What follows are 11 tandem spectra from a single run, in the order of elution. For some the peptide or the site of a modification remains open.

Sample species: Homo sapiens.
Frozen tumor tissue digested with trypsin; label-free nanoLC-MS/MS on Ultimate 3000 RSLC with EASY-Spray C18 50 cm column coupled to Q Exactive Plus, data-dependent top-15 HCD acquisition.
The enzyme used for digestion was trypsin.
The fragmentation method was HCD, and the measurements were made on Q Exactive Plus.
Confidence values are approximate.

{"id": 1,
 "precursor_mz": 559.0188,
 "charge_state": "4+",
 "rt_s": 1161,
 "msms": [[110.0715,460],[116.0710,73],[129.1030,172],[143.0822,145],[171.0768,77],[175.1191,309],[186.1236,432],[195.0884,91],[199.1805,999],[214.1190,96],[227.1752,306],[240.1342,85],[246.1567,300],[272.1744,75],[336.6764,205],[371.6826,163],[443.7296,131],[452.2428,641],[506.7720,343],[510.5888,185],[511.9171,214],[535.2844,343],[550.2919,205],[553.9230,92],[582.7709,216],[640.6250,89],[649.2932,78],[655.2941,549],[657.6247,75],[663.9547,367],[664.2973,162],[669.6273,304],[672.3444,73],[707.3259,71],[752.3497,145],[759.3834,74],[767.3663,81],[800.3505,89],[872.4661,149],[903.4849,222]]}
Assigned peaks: {"y1+": 175.12, "y5+": 535.28, "y6+": 672.34, "y6++": 336.68, "y7+": 759.38, "y12++": 582.77, "b2+": 227.18, "y7-NH3++": 371.68, "a2+": 199.18, "immonium H": 110.07}
Proposed sequence: LLSTDASHSRGSSSSSHSSSVR selected as M+1 - outside chance, 35%
Measured neutral mass: 2232.046 Da (M+1 peak)

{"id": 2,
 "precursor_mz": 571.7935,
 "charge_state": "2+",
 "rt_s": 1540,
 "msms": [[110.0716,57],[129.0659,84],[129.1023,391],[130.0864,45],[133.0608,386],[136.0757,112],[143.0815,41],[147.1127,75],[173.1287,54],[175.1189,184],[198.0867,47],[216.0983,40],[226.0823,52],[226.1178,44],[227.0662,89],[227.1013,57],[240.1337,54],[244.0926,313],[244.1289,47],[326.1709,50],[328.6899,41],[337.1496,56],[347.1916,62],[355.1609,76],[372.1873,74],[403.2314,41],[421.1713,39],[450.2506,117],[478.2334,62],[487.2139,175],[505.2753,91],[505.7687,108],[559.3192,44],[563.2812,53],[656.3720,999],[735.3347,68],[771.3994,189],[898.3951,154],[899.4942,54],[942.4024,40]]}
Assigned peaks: {"y1+": 175.12, "y3+": 403.23, "y5+": 559.32, "y6+": 656.37, "y6++": 328.69, "y7+": 771.40, "y8+": 899.49, "y8++": 450.25, "b2+": 244.09, "b3+": 372.19, "b4+": 487.21, "y9-H2O++": 505.28, "y9-NH3++": 505.77, "b2-H2O+": 226.08, "b2-NH3+": 227.07, "b3-NH3+": 355.16, "a2+": 216.10, "p-NH3++": 563.28, "KD internal": 244.13}
Proposed sequence: N[Deamidated]QKDPGVLDR - probable, 85%; NQ[Deamidated]KDPGVLDR - outside chance, 15%
Localization is not certain.
Calculated monoisotopic mass: 1141.5728 Da
Mass error: -0.3 ppm
Share of listed intensity explained: 59%
Protein: Protein S100-A11 (S100A11, P31949)
Species: Homo sapiens
Measured neutral mass: 1141.572 Da

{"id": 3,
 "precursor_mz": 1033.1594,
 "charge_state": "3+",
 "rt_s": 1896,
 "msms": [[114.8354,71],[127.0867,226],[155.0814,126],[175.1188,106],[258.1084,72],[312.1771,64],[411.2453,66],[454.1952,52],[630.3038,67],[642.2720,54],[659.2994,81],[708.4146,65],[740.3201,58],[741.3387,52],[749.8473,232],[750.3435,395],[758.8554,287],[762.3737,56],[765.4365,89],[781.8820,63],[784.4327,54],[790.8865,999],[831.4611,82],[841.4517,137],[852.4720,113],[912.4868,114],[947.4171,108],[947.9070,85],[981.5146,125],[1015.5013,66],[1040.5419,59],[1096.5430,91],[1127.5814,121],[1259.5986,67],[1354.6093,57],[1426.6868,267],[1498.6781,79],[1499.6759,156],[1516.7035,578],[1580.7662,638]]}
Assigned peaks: nothing assigned
Proposed sequence: none found
Measured neutral mass: 3096.456 Da

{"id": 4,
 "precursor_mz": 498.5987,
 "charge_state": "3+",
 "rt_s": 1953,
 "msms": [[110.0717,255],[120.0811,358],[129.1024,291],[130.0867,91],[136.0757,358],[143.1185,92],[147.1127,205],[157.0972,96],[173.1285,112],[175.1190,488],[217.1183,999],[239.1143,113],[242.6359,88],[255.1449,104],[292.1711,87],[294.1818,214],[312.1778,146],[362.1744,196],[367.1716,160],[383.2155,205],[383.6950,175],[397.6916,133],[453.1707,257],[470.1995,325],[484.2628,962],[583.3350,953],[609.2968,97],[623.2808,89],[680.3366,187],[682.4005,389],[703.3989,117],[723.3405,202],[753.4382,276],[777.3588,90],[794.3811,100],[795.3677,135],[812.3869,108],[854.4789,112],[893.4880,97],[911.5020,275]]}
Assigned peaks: {"y1+": 175.12, "y2+": 312.18, "y3+": 383.22, "y4+": 484.26, "y4++": 242.64, "y5+": 583.34, "y5++": 292.17, "y6+": 682.40, "y7+": 753.44, "y8+": 854.48, "y9+": 911.50, "b5+": 470.20, "b9+": 812.39, "y9-H2O+": 893.49, "b5-NH3+": 453.17, "b7-NH3+": 623.28, "b8-H2O+": 723.34, "b9-H2O+": 794.38, "b9-NH3+": 795.37, "a2+": 157.10, "immonium H": 110.07}
Proposed sequence: PSGNNLGTAVVTAHR - secure, 99%
Calculated monoisotopic mass: 1492.7746 Da
Mass error: -0.2 ppm
Share of listed intensity explained: 58%
Protein: Collagen alpha-1(VII) chain (COL7A1, Q02388)
Species: Homo sapiens
Measured neutral mass: 1492.774 Da

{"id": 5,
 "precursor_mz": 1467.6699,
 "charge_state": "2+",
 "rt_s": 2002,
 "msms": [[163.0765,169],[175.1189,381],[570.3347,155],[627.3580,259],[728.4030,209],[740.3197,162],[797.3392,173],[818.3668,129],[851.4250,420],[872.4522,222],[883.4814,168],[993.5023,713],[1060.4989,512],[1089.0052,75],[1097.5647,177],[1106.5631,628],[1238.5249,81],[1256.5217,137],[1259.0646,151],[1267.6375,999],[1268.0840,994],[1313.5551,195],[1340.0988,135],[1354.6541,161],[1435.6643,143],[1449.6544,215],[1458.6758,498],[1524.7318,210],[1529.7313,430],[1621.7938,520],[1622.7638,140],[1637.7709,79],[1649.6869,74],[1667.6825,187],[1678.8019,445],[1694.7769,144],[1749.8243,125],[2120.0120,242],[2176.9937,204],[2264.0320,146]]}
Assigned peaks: {"y1+": 175.12, "y5+": 570.33, "y6+": 627.36, "y7+": 728.40, "y9+": 872.45, "y11+": 1097.56, "y13+": 1267.64, "y14+": 1354.65, "y16+": 1524.73, "y17+": 1621.79, "y18+": 1678.80, "y19+": 1749.82, "y23+": 2120.01, "y23++": 1060.50, "y24+": 2176.99, "y24++": 1089.01, "y25+": 2264.03, "y28++": 1268.08, "y30++": 1340.10, "b15+": 1256.52, "b16+": 1313.56, "b20+": 1667.68, "y28-H2O++": 1259.06, "b9-H2O+": 740.32, "b10-H2O+": 797.34, "b15-H2O+": 1238.52, "b20-H2O+": 1649.69, "p-H2O++": 1458.68}
Proposed sequence: GPTGSP[Oxidation]GTSGP[Oxidation]P[Oxidation]GSAGPP[Oxidation]GSP[Oxidation]GPQGSTGPQGIR - uncertain, 40%
Measured neutral mass: 2933.325 Da

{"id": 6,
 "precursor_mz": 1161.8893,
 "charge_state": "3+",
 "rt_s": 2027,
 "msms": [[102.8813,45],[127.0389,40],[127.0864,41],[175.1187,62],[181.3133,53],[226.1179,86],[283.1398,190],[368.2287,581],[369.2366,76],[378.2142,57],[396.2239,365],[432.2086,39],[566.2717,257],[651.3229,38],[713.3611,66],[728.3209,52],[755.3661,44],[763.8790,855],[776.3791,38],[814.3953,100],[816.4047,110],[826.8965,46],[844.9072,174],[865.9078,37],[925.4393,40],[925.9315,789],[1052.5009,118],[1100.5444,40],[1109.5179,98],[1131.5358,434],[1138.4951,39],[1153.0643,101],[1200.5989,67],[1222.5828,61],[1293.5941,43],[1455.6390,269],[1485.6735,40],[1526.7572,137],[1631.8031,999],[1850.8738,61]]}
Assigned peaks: {"y1+": 175.12, "b6+": 651.32, "b10+": 1200.60}
Proposed sequence: QSAHLNQHQRIHTGEKPYEC[Carbamidomethyl]NQC[Carbamidomethyl]GKAFSR selected as M+2 - outside chance, 30%
Measured neutral mass: 3482.646 Da (M+2 peak)

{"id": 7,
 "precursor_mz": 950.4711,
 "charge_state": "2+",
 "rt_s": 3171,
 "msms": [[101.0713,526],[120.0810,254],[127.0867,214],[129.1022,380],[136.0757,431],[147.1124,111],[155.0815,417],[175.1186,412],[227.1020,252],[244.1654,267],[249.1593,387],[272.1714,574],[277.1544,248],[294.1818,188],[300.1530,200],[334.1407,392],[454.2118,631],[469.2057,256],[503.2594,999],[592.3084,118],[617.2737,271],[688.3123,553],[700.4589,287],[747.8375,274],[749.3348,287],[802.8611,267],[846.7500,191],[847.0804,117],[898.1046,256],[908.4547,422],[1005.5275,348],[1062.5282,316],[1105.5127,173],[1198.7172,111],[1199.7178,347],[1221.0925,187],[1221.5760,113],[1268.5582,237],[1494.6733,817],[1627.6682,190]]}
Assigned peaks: {"y1+": 147.11, "y2+": 244.17, "b2+": 155.08, "b6+": 503.26, "y1-H2O+": 129.10, "a2+": 127.09, "immonium Q": 101.07}
Proposed sequence: GPPGPPGPPGVTGMDGQPGPK selected as M+3 - outside chance, 25%
Measured neutral mass: 1898.928 Da (M+3 peak)

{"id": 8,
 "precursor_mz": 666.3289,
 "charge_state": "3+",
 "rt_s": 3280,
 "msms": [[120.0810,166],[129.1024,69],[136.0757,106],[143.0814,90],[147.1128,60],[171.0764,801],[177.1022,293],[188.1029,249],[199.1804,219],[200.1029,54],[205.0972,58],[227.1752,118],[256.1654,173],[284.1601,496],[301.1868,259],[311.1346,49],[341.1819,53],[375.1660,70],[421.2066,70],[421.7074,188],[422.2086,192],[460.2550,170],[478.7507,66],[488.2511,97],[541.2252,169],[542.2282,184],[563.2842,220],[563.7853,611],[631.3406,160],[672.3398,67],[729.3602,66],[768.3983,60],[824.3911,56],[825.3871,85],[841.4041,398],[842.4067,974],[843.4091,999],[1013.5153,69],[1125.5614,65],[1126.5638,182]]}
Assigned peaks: nothing assigned
Proposed sequence: unidentified
Measured neutral mass: 1995.965 Da

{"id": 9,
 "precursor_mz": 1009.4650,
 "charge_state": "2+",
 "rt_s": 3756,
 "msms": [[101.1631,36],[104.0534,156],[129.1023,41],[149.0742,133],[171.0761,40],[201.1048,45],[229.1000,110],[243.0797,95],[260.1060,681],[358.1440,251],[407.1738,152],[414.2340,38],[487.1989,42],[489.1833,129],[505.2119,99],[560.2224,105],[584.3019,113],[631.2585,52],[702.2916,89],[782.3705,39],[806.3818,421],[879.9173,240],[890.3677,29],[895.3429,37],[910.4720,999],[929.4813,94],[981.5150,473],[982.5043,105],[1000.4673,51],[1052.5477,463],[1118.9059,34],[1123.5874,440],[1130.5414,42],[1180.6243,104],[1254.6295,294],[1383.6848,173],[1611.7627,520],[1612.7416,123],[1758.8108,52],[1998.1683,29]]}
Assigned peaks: {"y4+": 414.23, "y6+": 584.30, "y9+": 910.47, "y10+": 981.52, "y11+": 1052.55, "y12+": 1123.59, "y13+": 1254.63, "y16+": 1611.76, "y16++": 806.38, "y17+": 1758.81, "y17++": 879.92, "b2+": 260.11, "b3+": 407.17, "b7+": 895.34, "y1-H2O+": 129.10, "b2-NH3+": 243.08, "b4-NH3+": 487.20, "p-H2O++": 1000.47, "P[Oxidation]G internal": 171.08, "PM-CO internal": 201.10, "PM internal": 229.10, "PME internal": 358.14, "PMEM internal": 489.18, "FPME internal": 505.21, "PMEMA internal": 560.22, "PMEMAA internal": 631.26, "immonium M": 104.05}
Proposed sequence: MQFPMEMAAAP[Oxidation]GRP[Oxidation]GPP[Oxidation]GK - favoured, 70%
Measured neutral mass: 2016.915 Da

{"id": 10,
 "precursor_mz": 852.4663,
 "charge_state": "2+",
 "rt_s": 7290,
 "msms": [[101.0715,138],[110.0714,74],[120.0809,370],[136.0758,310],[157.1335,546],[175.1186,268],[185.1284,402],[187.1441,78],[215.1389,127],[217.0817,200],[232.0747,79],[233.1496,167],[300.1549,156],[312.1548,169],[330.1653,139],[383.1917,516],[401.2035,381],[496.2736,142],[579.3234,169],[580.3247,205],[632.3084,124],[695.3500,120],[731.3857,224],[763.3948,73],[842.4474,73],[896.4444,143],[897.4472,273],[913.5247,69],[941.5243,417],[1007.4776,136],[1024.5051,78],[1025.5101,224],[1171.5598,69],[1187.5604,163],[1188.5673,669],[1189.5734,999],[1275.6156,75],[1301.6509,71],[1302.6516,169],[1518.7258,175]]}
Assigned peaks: {"y2+": 233.15, "y7+": 763.39, "b7+": 731.39, "b9+": 941.52, "y2-H2O+": 215.14, "y4-NH3+": 401.20, "y13-NH3++": 695.35, "a9+": 913.52, "PTFGQT internal": 632.31, "immonium Q": 101.07, "immonium H": 110.07, "immonium F": 120.08}
Proposed sequence: VPTQPHAPIPTFGQTI - uncertain, 60%
Measured neutral mass: 1702.918 Da

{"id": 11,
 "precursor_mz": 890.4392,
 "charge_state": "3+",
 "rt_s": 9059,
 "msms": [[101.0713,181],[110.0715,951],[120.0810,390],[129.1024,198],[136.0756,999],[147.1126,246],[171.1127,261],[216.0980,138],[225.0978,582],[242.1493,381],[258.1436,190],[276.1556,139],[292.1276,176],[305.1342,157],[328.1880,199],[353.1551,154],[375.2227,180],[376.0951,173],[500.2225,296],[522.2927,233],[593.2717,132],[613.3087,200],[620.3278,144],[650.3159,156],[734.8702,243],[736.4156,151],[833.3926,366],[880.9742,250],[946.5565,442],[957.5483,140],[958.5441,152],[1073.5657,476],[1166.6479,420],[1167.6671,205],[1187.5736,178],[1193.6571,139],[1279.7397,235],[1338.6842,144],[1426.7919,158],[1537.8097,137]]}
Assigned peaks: {"y1+": 147.11, "y6+": 650.32, "b2+": 171.11, "b3+": 242.15, "y1-H2O+": 129.10, "SGA internal": 216.10, "LSG internal": 258.14, "YGA internal": 292.13, "immonium Q": 101.07, "immonium H": 110.07, "immonium F": 120.08, "immonium Y": 136.08}
Proposed sequence: LGALSGAAALGFASYGAHGAQFPDAYGK selected as M+1 - outside chance, 15%; LGALSGAAALGFASYGAHGAQ[Deamidated]FPDAYGK - outside chance, 15%
Deamidation and a 13C precursor both add about 1 Da.
Measured neutral mass: 2668.296 Da (M+1 peak)